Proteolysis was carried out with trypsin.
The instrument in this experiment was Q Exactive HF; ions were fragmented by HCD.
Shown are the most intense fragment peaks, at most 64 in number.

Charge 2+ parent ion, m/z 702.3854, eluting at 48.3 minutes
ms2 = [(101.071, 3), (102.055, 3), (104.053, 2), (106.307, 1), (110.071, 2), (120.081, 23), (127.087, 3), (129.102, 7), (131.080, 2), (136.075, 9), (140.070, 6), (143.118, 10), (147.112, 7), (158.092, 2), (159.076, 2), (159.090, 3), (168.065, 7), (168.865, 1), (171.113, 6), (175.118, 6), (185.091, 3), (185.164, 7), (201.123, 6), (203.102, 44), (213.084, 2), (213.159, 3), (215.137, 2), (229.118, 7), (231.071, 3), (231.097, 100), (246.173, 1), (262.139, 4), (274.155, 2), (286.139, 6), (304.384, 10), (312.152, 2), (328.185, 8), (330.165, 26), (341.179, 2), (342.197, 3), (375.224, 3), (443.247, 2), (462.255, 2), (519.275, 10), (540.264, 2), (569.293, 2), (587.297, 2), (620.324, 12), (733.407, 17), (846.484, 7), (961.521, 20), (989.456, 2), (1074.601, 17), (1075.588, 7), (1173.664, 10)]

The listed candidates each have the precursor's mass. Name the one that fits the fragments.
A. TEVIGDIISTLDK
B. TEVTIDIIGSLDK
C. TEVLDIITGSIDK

Choice C, TEVLDIITGSIDK. Matching b and y ions: 9 for A, 9 for B and 14 for C.

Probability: 99%
Annotated peaks: immonium E 102.055; y(1)-H2O 129.102; TG-CO internal 131.080; y(1) 147.112; TG internal 159.076; VL-CO internal 185.164; SI internal 201.123; a(2) 203.102; b(2)-H2O 213.084; VL internal 213.159; IT internal 215.137; EV internal 229.118; b(2) 231.097; y(2) 262.139; b(3)-H2O 312.152; VLD internal 328.185; b(3) 330.165; y(3) 375.224; b(4) 443.247; y(4) 462.255; y(5) 519.275; b(5)-H2O 540.264; y(6) 620.324; y(7) 733.407; y(8) 846.484; y(9) 961.521; y(10) 1074.601; y(11) 1173.664